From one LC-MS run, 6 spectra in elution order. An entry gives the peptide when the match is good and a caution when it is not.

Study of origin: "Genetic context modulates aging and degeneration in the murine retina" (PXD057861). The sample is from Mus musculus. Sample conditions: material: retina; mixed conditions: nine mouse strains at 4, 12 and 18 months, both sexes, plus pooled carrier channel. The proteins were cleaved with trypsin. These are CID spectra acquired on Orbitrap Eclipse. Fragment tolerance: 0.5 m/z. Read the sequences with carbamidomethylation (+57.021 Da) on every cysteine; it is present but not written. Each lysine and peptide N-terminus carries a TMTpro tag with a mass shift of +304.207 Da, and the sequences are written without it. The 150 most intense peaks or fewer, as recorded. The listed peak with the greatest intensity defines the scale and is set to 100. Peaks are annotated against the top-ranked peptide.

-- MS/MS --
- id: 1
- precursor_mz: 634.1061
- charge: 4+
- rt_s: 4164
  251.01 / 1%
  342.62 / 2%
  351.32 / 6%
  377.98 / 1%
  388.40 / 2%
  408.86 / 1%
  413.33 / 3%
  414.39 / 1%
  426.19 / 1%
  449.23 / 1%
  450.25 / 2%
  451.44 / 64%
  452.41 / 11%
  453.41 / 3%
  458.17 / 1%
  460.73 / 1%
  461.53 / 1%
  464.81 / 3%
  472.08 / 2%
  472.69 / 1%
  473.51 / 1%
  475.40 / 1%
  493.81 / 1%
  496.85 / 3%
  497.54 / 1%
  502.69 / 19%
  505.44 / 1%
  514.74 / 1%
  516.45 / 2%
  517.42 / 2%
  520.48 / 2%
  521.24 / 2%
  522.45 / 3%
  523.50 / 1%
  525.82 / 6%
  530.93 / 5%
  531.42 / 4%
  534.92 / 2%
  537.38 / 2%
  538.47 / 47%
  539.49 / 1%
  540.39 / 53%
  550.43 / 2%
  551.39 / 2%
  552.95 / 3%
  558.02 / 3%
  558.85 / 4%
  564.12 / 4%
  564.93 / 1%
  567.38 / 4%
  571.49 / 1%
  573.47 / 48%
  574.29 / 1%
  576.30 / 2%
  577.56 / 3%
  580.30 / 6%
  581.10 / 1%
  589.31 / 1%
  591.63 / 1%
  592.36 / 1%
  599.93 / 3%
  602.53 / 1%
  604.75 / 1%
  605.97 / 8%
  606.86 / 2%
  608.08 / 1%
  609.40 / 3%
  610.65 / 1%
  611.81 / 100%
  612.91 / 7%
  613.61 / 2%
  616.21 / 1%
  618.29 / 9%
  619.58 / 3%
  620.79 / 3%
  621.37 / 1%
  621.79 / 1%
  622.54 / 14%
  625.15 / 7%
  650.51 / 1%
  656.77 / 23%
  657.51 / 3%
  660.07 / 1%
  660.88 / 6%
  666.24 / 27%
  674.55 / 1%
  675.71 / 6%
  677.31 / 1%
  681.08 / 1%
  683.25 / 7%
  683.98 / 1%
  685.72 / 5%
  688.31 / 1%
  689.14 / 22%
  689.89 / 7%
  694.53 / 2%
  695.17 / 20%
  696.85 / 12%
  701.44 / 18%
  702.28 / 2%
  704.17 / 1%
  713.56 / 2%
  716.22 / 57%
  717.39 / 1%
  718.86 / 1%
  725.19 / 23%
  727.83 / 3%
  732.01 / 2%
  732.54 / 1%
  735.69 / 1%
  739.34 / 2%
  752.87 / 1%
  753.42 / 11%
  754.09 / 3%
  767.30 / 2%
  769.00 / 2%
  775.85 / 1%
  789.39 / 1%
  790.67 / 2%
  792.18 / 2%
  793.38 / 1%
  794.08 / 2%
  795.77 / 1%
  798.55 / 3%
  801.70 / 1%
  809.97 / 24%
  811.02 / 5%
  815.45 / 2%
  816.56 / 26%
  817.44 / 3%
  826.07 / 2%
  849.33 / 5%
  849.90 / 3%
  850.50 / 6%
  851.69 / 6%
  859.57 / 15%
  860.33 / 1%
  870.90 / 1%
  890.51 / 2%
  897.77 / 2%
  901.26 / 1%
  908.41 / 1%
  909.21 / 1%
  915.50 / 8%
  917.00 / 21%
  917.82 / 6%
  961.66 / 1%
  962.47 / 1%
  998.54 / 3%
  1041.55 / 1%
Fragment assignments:
451.44  y1
538.47  y2
701.44  y3
816.56  y4
794.08  y11++
599.93  b8++
696.85  b10++
753.42  b11++
502.69  b11+++
809.97  b12++
540.39  b12+++
859.57  b13++
573.47  b13+++
917.00  b14++
611.81  b14+++
666.24  b15+++
695.17  b16+++
798.55  y4-H2O
452.41  y1 13C
539.49  y2 13C
702.28  y3 13C
817.44  y4 13C
Likeliest peptide: SLNLNTNHGHILVDYSK
ID confidence: 99%
Modifications: only the fixed ones; Precursor error: +0.3 ppm; Intensity explained: 55%; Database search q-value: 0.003

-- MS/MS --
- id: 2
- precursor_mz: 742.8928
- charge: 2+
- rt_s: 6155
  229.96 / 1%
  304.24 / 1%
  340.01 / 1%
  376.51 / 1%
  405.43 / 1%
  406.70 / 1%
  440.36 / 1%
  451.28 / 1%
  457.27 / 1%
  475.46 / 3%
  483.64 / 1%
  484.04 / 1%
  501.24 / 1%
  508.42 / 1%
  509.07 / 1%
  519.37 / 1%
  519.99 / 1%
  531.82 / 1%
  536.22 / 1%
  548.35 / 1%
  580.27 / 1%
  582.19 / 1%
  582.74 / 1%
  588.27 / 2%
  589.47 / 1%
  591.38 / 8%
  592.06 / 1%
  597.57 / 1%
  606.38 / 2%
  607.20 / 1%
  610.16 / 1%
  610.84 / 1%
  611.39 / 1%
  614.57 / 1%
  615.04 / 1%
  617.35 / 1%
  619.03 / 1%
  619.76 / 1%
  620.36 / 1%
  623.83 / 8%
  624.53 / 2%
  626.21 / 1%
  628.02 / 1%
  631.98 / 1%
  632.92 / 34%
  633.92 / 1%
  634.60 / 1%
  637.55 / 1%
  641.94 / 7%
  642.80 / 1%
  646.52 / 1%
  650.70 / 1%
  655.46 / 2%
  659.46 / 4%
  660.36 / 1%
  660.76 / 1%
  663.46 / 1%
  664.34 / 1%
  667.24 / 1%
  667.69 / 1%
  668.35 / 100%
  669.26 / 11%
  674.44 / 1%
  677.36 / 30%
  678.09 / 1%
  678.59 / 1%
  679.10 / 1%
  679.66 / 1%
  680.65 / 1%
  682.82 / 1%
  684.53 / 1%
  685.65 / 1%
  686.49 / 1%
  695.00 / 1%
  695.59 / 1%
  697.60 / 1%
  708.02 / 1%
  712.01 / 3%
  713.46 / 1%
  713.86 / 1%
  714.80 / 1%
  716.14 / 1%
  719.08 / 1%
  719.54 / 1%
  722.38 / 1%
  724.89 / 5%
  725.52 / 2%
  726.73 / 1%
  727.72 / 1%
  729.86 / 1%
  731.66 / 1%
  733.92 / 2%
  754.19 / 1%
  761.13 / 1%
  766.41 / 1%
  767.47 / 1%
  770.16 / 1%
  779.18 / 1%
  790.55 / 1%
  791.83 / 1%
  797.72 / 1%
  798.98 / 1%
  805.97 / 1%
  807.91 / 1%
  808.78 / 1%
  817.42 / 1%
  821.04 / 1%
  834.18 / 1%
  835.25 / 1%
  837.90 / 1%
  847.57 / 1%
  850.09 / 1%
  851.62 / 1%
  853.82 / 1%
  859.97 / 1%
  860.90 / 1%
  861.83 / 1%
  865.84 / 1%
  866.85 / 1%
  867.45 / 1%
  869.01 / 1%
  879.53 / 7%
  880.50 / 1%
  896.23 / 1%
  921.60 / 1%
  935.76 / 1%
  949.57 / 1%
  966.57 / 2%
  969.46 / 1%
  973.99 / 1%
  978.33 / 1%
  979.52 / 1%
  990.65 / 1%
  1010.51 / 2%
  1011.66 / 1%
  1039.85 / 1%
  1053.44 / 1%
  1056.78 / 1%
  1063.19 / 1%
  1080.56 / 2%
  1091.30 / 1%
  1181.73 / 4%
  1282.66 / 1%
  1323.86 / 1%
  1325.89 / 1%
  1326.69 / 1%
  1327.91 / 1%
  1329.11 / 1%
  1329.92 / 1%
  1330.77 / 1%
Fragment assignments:
475.46  b2
879.53  b5
1080.56  b7
1181.73  b8
591.38  b8++
733.92  prec-H2O++
880.50  b5 13C
Likeliest peptide: AVCMLSNTTAI
ID confidence: 90%
Modifications: only the fixed ones; Precursor error: +0.8 ppm; Intensity explained: 9%; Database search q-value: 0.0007

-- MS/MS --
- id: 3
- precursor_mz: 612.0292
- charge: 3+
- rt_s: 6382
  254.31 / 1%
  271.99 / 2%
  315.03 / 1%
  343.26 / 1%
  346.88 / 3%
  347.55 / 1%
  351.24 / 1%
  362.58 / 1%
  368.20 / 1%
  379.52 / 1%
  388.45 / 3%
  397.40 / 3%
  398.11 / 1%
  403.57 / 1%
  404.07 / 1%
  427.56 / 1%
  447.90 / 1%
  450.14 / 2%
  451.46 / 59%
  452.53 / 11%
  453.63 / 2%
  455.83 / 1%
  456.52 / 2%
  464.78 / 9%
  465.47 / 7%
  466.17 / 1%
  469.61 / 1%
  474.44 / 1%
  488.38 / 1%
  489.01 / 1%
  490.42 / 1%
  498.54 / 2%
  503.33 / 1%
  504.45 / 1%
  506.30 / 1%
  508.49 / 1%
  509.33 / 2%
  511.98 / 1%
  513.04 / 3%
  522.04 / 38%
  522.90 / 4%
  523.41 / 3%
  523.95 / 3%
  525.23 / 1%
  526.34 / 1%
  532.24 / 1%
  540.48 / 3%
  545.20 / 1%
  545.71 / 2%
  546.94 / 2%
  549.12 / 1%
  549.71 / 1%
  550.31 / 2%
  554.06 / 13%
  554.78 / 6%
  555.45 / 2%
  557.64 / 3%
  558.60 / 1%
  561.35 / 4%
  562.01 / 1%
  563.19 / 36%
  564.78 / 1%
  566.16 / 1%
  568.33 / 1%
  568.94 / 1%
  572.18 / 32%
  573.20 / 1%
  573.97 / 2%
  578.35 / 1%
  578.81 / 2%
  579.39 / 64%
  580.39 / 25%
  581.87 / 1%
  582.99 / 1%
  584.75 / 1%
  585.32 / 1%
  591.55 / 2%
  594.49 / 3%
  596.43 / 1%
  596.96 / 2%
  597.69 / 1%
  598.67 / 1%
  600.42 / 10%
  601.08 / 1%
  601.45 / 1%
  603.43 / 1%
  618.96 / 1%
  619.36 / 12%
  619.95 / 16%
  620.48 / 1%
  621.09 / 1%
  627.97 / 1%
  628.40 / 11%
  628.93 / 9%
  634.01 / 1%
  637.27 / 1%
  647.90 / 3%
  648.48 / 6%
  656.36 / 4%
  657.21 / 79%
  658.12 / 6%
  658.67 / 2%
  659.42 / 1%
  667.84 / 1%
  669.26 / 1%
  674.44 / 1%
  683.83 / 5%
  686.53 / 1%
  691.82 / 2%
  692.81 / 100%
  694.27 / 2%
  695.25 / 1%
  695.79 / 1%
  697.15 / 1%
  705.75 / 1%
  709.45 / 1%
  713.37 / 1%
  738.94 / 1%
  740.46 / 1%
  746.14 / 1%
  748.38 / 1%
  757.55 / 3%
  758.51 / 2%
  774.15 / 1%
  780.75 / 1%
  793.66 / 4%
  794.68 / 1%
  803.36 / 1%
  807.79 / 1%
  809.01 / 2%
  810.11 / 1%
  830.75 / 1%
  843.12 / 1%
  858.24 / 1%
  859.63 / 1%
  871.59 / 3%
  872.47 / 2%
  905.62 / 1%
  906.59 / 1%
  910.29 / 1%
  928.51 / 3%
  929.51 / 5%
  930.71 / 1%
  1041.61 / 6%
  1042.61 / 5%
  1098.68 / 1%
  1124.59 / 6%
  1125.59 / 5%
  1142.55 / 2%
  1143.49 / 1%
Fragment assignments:
451.46  y1
579.39  y3
346.88  y4++
793.66  y5
397.40  y5++
656.36  b3
757.55  b4
871.59  b5
928.51  b6
464.78  b6++
1041.61  b7
1142.55  b8
572.18  b8++
657.21  b10++
692.81  b11++
563.19  b8-H2O++
619.36  b9-H2O++
628.40  b9++ or a3
452.53  y1 13C
580.39  y3 13C
794.68  y5 13C
1042.61  b7 13C
1143.49  b8 13C
Likeliest peptide: GFFTNGLTLGAK
ID confidence: 99%
Modifications: only the fixed ones; Precursor error: +0.7 ppm; Intensity explained: 64%; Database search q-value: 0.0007; Organism: Mus musculus

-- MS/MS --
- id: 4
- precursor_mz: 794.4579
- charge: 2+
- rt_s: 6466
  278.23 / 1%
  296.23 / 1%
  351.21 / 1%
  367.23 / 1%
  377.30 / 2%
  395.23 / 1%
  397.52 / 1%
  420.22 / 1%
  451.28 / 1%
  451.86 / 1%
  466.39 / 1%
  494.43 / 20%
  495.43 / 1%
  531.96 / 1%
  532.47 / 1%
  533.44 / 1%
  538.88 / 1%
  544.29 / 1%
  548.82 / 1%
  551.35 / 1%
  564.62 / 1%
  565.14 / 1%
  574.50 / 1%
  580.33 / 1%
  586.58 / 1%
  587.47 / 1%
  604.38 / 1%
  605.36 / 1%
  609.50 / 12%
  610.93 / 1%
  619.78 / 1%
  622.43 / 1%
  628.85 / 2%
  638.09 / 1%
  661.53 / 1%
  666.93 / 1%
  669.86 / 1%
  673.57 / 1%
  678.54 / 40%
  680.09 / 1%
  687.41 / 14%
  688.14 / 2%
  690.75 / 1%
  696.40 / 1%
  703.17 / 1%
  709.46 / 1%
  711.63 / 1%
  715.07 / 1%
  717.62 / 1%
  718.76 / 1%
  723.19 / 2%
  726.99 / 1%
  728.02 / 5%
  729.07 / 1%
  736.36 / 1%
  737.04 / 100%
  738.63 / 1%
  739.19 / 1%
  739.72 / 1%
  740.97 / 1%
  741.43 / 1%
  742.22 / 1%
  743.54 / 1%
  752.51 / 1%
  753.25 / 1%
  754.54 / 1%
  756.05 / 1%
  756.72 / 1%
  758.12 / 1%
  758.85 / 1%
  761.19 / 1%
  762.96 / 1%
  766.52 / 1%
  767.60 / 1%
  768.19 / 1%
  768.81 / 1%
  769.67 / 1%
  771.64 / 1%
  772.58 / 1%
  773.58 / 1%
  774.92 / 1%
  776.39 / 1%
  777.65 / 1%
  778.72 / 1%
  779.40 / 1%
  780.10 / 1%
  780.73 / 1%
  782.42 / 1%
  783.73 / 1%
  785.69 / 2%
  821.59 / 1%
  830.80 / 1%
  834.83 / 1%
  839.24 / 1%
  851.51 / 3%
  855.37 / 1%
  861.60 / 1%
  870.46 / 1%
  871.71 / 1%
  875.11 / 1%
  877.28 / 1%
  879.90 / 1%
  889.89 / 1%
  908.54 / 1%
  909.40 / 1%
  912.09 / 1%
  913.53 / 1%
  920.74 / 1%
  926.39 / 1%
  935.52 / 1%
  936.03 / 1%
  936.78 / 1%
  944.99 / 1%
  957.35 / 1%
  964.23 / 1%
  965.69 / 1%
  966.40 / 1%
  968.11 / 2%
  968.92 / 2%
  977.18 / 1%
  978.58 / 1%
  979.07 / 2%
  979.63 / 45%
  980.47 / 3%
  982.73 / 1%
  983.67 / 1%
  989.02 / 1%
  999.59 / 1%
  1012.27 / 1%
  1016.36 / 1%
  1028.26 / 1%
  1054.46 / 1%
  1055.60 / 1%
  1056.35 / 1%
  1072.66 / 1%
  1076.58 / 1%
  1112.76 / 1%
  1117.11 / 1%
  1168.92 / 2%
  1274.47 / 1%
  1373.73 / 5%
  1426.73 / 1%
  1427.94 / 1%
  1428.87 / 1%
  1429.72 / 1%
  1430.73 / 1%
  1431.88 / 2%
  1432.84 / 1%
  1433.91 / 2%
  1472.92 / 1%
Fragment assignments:
609.50  y6
737.04  y7
688.14  b4
851.51  b5
979.63  b6
1373.73  b10
494.43  y5-H2O
495.43  y5-H2O 13C
980.47  b6 13C
Likeliest peptide: VGINYQPPTVVP
ID confidence: 80%

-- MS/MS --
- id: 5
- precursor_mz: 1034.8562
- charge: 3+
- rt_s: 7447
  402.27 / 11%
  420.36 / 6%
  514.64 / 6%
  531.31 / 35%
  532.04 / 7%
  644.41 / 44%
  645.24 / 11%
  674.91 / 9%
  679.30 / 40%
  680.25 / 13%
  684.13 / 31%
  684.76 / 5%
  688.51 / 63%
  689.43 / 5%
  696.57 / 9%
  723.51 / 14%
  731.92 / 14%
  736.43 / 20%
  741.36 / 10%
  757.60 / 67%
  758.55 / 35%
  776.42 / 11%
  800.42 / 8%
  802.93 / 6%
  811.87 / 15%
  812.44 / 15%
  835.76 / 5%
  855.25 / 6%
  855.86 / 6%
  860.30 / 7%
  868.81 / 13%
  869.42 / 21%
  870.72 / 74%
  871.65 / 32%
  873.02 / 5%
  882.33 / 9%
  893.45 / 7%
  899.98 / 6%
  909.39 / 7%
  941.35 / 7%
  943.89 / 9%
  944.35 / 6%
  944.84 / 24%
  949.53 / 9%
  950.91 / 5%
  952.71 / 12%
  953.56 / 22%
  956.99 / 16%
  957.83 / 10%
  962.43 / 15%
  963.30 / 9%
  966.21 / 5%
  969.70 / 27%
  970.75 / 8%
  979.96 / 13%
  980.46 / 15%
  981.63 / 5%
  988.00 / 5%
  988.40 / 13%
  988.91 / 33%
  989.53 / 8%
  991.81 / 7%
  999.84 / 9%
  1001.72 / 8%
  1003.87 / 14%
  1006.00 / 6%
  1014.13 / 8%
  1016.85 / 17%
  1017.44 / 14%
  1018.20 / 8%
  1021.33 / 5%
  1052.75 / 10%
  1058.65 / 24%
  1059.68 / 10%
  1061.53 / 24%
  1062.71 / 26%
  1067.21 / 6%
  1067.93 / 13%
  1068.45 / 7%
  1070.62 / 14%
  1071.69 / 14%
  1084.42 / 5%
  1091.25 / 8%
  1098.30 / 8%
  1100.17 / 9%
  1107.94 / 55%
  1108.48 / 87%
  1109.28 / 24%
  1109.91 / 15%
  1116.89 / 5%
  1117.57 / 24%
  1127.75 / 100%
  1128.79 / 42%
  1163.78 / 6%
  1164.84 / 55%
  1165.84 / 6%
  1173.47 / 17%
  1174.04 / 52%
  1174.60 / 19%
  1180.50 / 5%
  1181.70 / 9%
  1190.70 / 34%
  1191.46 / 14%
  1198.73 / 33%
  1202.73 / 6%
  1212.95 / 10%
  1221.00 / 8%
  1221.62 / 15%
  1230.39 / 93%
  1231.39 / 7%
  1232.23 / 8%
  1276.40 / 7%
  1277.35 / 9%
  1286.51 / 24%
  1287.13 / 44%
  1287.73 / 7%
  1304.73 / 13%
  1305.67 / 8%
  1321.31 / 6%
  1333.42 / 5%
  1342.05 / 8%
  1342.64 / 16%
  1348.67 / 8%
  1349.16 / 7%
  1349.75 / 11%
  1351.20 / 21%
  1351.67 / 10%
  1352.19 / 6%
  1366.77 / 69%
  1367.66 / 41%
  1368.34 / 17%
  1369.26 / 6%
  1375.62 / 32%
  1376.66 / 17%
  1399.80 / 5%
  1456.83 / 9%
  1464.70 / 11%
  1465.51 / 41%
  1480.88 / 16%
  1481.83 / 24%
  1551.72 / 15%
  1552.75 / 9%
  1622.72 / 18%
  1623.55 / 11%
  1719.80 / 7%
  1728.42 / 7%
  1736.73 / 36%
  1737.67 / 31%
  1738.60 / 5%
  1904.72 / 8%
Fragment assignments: none
Likeliest peptide: unknown

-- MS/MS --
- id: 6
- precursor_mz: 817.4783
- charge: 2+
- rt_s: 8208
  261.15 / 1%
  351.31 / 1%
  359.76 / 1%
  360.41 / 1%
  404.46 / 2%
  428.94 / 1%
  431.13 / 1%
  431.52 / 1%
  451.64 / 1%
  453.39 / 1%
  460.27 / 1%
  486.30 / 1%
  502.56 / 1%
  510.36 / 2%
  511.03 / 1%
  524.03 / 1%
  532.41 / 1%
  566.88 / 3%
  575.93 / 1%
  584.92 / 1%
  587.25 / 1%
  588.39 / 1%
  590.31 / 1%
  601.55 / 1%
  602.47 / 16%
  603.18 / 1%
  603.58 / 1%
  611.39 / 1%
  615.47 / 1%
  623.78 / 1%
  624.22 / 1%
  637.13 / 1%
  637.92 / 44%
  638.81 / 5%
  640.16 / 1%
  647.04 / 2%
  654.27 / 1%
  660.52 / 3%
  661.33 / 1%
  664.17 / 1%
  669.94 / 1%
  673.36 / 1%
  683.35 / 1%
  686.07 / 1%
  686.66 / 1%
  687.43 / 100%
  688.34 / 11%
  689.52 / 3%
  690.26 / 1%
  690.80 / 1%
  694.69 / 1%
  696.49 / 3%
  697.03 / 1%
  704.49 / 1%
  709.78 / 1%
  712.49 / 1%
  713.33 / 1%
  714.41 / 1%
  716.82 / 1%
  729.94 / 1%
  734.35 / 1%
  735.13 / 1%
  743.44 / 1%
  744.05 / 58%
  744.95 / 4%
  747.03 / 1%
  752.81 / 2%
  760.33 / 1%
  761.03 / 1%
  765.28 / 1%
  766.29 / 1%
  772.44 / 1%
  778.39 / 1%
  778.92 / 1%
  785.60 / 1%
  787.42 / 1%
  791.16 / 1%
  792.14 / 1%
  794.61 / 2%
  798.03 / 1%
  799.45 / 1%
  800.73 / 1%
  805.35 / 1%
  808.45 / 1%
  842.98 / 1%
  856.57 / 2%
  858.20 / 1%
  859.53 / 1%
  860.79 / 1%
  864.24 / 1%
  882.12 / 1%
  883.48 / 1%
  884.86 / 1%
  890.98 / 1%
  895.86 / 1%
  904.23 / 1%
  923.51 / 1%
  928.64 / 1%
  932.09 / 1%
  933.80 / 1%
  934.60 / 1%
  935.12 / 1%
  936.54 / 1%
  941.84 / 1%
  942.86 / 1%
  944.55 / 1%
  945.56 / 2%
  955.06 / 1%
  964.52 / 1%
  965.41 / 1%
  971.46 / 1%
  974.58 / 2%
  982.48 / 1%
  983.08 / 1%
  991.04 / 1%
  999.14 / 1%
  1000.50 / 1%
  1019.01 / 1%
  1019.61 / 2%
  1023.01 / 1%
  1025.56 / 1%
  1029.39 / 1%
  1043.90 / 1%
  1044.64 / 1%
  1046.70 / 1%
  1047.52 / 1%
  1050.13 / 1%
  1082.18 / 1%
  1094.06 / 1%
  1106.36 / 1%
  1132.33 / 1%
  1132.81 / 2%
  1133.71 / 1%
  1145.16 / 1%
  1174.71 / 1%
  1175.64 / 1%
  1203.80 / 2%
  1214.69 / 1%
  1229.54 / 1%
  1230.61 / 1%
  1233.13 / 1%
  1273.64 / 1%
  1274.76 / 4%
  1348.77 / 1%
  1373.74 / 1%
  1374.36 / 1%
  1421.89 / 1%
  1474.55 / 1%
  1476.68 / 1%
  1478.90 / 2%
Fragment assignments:
660.52  b5
1132.81  b9
1203.80  b10
602.47  b10++
1274.76  b11
661.33  b5 13C
1133.71  b9 13C
Likeliest peptide: VGAGAPVYLAAVLE
ID confidence: 90%
Modifications: only the fixed ones; Precursor error: +0.5 ppm; Intensity explained: 8%; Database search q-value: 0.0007